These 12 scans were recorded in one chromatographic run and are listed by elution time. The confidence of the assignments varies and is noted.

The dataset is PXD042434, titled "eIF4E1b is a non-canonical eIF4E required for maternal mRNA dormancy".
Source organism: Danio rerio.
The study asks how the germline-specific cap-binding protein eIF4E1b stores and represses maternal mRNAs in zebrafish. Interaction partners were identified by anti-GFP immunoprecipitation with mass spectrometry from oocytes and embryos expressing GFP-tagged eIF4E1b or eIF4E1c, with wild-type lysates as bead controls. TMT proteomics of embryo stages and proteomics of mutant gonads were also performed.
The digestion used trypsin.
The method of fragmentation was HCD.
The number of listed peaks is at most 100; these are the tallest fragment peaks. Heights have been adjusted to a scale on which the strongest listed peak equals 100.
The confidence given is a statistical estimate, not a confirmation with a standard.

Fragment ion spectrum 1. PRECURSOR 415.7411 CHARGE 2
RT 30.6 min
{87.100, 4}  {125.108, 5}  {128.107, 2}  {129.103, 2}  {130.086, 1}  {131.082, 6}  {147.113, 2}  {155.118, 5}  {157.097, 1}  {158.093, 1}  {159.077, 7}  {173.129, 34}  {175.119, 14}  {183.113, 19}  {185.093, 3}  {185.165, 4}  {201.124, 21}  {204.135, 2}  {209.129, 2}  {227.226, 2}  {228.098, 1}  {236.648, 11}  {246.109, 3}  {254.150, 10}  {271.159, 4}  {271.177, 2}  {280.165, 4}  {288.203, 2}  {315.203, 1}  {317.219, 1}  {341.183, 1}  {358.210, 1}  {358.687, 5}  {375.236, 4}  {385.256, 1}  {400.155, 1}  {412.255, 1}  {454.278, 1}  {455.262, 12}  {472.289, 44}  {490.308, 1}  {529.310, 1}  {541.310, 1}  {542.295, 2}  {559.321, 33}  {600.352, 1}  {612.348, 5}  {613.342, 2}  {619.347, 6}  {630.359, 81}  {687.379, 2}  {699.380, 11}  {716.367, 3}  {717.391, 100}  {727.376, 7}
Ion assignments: -
Match: none found

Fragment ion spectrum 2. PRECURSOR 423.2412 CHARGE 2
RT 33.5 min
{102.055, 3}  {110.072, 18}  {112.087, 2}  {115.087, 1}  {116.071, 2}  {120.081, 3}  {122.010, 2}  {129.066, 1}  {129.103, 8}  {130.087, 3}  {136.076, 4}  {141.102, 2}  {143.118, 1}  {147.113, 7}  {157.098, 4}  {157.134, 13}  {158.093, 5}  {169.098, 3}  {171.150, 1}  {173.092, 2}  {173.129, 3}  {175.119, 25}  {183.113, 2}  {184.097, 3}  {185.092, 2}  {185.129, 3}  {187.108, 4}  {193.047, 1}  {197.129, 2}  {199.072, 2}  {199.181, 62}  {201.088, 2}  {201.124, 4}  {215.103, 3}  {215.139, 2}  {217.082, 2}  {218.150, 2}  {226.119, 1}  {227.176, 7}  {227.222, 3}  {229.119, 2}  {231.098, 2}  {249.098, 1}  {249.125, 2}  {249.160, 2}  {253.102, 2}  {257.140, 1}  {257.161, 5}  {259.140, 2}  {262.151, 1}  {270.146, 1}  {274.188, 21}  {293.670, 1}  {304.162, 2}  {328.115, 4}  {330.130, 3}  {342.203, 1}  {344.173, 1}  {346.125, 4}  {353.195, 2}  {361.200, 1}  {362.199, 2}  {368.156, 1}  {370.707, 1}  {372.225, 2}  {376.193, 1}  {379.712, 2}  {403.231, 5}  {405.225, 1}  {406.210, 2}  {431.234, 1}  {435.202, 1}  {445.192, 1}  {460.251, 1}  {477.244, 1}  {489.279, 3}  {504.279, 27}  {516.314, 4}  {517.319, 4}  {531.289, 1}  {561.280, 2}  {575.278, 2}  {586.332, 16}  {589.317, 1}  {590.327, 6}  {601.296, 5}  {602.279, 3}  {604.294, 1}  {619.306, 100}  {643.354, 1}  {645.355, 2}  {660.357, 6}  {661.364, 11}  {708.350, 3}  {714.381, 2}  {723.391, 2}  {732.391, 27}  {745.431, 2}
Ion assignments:
- y1, 175.119
- y2, 274.188
- y3, 403.231
- y4, 504.279
- y5, 619.306
- y6, 732.391
- b2, 227.176
- b3, 342.203
- y1-NH3, 158.093
- y2-NH3, 257.161
- y5-H2O, 601.296
- y5-NH3, 602.279
- y6-H2O, 714.381
- a2, 199.181
- int. DT-H2O, 199.072
- int. ID-CO, 201.124
- int. DT, 217.082
- int. ID, 229.119
- int. TE, 231.098
- int. DTE-H2O, 328.115
- int. DTE, 346.125
- int. DTEV, 445.192
- Imm-E, 102.055
- Imm-R-NH3, 112.087
Match: LIDTEVR - strong

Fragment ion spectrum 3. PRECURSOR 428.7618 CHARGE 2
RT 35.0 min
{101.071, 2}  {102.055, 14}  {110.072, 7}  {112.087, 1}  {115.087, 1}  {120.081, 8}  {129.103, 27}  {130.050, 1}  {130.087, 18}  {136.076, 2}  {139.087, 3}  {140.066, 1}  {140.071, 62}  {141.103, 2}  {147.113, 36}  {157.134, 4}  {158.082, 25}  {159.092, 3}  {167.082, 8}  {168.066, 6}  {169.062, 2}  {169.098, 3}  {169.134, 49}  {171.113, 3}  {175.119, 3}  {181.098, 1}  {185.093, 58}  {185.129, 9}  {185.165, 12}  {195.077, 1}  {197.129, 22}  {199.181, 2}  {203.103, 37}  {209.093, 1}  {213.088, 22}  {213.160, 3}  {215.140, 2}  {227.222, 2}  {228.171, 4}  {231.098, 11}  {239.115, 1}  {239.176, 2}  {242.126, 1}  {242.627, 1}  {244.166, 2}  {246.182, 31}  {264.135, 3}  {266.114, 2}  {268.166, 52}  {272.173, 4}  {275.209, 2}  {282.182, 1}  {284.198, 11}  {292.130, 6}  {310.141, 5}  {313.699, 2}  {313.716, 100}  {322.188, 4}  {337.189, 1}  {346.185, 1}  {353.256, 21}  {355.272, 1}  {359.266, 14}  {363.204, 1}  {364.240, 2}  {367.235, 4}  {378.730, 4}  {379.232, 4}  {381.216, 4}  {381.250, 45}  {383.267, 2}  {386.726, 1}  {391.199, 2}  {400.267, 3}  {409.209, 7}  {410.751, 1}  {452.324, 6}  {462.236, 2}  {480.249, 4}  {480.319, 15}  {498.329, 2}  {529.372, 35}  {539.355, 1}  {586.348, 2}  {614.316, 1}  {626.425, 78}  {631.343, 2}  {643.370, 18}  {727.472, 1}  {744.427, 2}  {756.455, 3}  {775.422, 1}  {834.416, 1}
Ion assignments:
- y1, 147.113
- y2, 246.182
- y3, 359.266
- y5, 529.372
- y6, 626.425
- y6(2+), 313.716
- y7, 727.472
- y7(2+), 364.240
- b2, 231.098
- y1-H2O, 129.103
- y1-NH3, 130.087
- y2-H2O, 228.171
- b2-H2O, 213.088
- b3-H2O, 310.141
- b4-H2O, 409.209
- b5-H2O, 480.249
- a1, 102.055
- a2, 203.103
- int. AI-CO, 157.134
- int. PV-CO, 169.134
- int. VA, 171.113
- int. AI, 185.129
- int. IV-CO, 185.165
- int. PV, 197.129
- int. IV, 213.160
- int. PVA, 268.166
- int. VAI, 284.198
- int. PVAI, 381.250
- int. VAIV, 383.267
- int. PVAIV, 480.319
Match: ETPVAIVK - strong

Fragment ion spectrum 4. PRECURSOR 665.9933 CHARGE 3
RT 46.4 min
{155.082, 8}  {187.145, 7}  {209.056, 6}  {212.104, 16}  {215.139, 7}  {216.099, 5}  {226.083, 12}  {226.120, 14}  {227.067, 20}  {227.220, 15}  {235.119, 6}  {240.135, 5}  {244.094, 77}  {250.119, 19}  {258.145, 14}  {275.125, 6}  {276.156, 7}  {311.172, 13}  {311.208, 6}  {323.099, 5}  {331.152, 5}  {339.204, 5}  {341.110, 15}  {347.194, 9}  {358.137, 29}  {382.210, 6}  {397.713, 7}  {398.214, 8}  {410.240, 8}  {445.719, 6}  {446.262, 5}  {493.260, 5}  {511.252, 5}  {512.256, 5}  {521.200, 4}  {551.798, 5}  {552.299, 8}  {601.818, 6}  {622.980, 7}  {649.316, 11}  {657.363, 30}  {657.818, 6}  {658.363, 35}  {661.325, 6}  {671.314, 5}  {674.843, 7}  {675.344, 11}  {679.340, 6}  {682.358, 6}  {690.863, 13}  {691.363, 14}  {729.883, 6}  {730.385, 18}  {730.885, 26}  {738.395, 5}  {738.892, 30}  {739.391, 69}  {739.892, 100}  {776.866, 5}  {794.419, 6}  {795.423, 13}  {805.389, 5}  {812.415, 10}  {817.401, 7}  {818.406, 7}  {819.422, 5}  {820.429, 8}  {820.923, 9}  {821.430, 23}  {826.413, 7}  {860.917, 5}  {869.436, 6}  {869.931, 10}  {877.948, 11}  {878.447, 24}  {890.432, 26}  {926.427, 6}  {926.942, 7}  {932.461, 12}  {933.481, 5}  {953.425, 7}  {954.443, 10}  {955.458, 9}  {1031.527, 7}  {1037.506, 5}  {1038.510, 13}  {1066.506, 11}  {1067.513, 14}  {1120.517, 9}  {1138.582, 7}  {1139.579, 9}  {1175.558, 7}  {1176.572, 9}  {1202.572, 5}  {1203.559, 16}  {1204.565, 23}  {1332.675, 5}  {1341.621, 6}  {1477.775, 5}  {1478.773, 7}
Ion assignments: -
Match: no confident match

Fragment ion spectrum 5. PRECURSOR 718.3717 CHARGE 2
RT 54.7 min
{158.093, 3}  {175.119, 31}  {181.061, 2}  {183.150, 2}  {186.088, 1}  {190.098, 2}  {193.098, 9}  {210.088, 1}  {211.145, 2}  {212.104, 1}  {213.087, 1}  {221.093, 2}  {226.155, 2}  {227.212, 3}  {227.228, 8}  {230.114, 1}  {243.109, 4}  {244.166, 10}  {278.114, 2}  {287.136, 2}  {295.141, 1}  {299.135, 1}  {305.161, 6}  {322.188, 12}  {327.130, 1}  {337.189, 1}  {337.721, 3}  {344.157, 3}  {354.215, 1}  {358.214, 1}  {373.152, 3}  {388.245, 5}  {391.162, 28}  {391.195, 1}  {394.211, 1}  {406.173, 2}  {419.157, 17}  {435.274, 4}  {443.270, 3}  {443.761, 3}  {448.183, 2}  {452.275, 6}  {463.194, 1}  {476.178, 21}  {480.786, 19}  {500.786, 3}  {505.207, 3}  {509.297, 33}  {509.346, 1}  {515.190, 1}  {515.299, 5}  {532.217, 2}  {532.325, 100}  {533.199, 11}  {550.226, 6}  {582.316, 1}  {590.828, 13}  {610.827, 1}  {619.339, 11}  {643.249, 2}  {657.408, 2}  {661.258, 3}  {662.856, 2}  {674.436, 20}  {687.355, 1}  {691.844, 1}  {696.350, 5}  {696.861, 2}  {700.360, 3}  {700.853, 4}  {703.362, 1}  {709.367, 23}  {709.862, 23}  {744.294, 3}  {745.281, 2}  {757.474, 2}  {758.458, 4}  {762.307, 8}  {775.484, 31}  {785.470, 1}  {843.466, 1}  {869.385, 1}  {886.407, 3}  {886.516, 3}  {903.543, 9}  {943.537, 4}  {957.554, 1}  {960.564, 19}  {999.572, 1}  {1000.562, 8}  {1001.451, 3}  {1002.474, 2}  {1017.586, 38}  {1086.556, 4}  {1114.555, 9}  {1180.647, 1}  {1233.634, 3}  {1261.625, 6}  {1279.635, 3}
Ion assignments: -
Match: unassigned

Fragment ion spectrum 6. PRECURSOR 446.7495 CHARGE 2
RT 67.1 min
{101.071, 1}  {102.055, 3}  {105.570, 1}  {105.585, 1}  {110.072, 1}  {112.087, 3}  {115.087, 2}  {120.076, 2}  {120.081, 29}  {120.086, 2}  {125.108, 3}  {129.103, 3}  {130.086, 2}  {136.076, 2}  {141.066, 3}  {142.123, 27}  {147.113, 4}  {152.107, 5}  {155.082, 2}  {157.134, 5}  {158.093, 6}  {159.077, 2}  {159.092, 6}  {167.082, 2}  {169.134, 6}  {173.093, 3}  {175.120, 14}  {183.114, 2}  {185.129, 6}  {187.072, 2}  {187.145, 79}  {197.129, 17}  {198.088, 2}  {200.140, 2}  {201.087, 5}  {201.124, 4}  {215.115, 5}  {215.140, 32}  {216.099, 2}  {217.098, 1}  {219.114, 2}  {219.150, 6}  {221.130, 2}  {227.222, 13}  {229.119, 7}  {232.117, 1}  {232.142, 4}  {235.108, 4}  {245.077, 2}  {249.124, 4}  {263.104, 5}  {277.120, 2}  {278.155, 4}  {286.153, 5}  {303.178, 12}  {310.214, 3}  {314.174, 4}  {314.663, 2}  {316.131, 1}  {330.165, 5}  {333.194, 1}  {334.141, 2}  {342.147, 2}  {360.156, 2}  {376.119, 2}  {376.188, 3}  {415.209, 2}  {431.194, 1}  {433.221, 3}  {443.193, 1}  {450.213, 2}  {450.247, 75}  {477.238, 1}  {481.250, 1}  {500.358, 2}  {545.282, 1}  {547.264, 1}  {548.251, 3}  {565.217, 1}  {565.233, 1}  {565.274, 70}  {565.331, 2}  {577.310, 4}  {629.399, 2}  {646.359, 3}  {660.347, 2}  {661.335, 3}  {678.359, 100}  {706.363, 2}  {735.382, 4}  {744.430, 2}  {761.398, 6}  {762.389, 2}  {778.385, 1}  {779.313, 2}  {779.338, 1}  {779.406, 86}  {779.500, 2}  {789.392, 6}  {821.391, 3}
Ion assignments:
- y1, 175.120
- y2, 232.142
- y3, 303.178
- y4, 450.247
- y5, 565.274
- y6, 678.359
- y7, 779.406
- b2, 215.140
- y1-NH3, 158.093
- y2-NH3, 215.115
- y3-NH3, 286.153
- y4-NH3, 433.221
- y5-H2O, 547.264
- y5-NH3, 548.251
- y6-H2O, 660.347
- y6-NH3, 661.335
- y7-H2O, 761.398
- b2-H2O, 197.129
- b3-H2O, 310.214
- a2, 187.145
- int. LD-CO, 201.124
- int. FA, 219.114
- int. LD, 229.119
- int. DF-CO, 235.108
- int. DF, 263.104
- int. TLD, 330.165
- int. DFA, 334.141
- int. LDF, 376.188
- int. TLDF, 477.238
- Imm-R-NH3, 112.087
- Imm-F, 120.081
Match: ITLDFAGR - very strong

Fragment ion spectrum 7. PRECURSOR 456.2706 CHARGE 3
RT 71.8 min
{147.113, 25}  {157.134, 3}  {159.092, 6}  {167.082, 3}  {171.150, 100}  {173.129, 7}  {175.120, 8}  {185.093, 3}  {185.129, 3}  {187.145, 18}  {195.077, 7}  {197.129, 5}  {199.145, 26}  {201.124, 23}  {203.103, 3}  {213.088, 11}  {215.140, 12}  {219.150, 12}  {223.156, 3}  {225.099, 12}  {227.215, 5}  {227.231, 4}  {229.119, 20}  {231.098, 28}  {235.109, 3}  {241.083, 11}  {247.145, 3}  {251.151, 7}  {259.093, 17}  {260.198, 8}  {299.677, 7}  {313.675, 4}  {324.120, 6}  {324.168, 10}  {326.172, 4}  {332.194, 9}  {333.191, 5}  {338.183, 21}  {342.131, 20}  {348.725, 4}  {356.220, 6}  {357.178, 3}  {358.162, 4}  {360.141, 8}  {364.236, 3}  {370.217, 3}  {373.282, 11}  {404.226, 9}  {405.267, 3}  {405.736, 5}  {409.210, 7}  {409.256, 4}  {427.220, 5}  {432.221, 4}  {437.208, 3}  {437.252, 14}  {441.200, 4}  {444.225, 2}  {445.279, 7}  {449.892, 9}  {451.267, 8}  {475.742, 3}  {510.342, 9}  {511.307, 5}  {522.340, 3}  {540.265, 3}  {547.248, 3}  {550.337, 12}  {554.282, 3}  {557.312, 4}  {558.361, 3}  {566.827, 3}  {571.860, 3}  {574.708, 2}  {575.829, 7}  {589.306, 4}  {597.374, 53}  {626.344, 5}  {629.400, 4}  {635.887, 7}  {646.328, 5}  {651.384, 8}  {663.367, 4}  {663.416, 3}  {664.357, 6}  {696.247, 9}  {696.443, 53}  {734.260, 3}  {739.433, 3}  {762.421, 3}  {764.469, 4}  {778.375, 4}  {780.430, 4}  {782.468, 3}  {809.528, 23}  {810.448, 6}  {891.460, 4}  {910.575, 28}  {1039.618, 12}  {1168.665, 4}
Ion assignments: -
Match: no reliable match

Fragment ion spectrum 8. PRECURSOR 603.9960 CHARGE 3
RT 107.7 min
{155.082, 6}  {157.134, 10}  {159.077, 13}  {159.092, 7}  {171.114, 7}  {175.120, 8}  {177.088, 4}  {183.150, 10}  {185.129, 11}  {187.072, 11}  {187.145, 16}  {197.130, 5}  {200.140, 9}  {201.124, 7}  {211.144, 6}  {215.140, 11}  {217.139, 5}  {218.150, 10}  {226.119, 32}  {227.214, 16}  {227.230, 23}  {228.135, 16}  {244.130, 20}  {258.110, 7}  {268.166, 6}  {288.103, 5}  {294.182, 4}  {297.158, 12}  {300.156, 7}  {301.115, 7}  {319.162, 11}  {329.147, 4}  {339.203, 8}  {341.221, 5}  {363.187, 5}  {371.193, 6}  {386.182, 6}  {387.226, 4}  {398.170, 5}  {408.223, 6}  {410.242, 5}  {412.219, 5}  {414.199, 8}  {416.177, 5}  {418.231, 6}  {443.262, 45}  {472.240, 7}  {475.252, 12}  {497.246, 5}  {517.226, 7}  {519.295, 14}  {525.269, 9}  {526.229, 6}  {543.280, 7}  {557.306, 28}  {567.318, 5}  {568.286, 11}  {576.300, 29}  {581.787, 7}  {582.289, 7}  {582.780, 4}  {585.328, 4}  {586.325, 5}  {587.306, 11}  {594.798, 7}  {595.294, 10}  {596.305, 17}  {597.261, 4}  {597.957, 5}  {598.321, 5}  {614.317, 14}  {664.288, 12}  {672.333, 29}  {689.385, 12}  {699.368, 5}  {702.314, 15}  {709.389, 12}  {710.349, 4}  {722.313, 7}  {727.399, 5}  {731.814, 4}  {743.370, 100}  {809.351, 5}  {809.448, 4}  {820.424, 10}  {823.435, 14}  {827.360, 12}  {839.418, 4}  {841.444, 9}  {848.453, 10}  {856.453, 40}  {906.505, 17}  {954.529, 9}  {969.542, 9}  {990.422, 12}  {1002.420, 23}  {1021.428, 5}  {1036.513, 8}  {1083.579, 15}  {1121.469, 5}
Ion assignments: -
Match: unknown
Seems to contain ions of: TFHMFYYMLTGVGDK (3+), giving y3 319.162, b3 386.182, y4 418.231, y5 475.252, b4 517.226, y6 576.300, b5 664.288, y7 689.385, y8 820.424, b6 827.360, b7 990.422

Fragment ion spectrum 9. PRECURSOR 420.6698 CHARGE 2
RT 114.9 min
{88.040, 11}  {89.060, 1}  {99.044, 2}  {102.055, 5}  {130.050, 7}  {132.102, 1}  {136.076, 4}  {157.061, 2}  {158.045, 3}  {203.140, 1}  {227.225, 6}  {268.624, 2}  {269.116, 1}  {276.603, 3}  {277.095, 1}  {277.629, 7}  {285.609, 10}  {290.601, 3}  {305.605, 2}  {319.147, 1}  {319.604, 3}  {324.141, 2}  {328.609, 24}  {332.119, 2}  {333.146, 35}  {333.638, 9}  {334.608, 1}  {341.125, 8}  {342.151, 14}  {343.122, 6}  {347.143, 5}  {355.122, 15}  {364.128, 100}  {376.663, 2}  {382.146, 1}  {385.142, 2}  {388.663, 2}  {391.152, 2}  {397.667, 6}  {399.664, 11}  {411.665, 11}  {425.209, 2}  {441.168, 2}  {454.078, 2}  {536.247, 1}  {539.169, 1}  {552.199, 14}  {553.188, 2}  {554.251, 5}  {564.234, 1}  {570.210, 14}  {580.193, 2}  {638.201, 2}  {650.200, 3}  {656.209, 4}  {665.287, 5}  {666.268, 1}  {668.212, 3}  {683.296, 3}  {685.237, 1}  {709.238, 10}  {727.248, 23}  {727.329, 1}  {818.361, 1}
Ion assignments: -
Match: unknown

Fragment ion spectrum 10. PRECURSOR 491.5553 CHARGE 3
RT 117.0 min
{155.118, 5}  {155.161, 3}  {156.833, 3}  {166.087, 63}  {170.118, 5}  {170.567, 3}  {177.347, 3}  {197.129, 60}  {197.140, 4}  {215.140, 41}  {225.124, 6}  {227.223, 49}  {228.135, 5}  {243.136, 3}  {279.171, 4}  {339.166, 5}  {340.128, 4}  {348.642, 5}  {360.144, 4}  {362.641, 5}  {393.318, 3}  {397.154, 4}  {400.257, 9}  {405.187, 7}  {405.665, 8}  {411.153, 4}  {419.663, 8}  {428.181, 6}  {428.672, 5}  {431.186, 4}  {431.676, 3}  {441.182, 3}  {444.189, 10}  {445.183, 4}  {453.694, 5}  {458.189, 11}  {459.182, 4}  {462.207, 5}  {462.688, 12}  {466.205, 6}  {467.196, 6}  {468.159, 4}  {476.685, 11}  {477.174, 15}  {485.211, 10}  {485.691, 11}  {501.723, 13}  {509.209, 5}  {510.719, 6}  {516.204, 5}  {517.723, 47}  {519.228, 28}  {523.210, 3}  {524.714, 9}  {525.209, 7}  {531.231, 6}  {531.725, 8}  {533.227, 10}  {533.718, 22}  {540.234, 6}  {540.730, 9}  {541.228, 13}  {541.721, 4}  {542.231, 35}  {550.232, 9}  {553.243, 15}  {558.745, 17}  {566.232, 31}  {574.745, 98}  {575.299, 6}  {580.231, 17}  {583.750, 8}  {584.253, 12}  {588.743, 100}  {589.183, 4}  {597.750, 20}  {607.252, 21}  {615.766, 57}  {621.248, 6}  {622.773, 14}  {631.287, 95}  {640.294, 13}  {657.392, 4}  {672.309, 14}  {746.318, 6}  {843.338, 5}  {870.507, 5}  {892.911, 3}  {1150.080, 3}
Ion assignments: -
Match: none found

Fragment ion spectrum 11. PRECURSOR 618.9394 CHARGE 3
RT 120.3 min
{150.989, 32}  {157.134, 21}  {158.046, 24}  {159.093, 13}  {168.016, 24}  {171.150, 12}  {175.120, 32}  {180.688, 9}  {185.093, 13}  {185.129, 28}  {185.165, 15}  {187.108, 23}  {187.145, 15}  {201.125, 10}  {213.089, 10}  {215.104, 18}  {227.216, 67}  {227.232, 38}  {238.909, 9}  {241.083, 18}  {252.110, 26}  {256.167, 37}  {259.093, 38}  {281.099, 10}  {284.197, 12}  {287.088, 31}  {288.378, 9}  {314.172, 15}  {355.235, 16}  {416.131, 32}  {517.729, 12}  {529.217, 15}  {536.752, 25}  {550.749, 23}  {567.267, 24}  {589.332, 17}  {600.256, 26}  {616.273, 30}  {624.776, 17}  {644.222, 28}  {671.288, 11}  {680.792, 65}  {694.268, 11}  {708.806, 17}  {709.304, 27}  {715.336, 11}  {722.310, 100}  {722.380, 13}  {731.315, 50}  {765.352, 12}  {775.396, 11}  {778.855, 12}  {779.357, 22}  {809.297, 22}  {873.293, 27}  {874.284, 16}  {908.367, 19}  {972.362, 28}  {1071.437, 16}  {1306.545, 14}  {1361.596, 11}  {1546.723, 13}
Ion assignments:
- y6, 644.222
- y8, 873.293
- y9, 972.362
- y10, 1071.437
- b1, 158.046
- b2, 287.088
- b3, 416.131
- b4, 529.217
- b5, 600.256
- b6, 671.288
- y7-CH4SO, 694.268
- y8-CH4SO, 809.297
- y9-CH4SO, 908.367
- a2, 259.093
Match: [+42.0106]-DEEIAALVVDNGSGM[+15.9949]C[+45.9877]K - strong

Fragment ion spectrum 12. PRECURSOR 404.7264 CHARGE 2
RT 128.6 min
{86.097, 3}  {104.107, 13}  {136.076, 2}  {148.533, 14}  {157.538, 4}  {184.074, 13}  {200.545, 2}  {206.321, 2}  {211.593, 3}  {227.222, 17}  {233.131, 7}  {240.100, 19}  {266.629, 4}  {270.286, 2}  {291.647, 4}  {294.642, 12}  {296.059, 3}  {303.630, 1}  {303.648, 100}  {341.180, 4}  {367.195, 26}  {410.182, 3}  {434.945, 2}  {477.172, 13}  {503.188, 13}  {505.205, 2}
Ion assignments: -
Match: no reliable match